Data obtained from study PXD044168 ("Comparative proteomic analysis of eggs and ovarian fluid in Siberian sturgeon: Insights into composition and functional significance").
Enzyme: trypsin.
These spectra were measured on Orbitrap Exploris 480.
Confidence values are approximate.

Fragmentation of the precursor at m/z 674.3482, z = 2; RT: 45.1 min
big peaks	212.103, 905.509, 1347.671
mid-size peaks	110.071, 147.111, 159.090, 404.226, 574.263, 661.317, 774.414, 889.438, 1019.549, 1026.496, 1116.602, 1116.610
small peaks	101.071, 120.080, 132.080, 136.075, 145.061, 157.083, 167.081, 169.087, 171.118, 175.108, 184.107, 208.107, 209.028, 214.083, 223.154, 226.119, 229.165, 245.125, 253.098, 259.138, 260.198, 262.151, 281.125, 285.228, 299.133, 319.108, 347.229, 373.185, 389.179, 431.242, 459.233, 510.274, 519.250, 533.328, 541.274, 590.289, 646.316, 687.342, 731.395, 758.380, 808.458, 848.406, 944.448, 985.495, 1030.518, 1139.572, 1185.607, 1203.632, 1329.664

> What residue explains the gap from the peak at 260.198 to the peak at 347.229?
For a gap of 87.031, the match is serine (S), with residue mass 87.032.

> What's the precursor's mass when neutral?
Multiplying (m/z − 1.00728) by 2 gives a neutral mass of 1346.682 Da.

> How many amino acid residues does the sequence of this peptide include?
13 residues.

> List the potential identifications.
- GSSPNPFQSVSIK: 0.99

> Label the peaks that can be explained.
101.07: imm. Q, 120.08: imm. F, 145.06: b2, 147.11: y1, 214.08: b3-18, 260.20: y2, 281.13: int SPN-18, 299.13: int SPN, 347.23: y3, 373.19: int PFQ, 510.27: y9^2+, 533.33: y5, 646.32: int PFQSVS, 808.46: y7, 905.51: y8, 1019.55: y9, 1116.60: y10, 1185.61: y11-18, 1203.63: y11